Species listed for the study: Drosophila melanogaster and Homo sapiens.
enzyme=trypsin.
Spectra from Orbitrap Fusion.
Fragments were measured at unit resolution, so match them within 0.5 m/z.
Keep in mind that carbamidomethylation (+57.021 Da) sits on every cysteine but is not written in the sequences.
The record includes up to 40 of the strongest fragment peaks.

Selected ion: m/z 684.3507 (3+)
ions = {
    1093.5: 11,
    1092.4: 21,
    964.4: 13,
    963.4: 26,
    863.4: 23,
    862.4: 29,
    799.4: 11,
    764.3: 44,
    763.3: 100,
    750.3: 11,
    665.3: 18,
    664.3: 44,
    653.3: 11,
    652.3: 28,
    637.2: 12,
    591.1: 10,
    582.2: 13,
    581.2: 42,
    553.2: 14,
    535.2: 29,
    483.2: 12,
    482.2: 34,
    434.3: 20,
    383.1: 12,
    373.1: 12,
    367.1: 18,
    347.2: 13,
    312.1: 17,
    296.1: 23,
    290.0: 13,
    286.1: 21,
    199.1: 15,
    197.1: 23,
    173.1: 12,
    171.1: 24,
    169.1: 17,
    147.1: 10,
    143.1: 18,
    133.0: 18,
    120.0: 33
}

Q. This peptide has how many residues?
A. It contains 19 residues.

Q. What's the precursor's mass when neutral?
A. 2050.030 Da, calculated as (m/z − 1.00728) × 3.

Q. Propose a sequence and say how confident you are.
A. VADPVVAFCETVVETSSLK
Probability correct: 99%

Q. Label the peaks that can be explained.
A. imm F = 120.0 | a2+ = 143.1 | y1+ = 147.1 | b2+ = 171.1 | b3+ = 286.1 | y3+ = 347.2 | b4+ = 383.1 | y4+ = 434.3 | b5+ or y9++ = 482.2 | y5+ = 535.2 | b6+ = 581.2 | b6+ isotope = 582.2 | b7+ = 652.3 | b7+ isotope = 653.3 | y6+ = 664.3 | y6+ isotope = 665.3 | y7+ = 763.3 | y7+ isotope = 764.3 | b8+ = 799.4 | y8+ = 862.4 | y9+ = 963.4 | y9+ isotope = 964.4 | y10+ = 1092.4 | y10+ isotope = 1093.5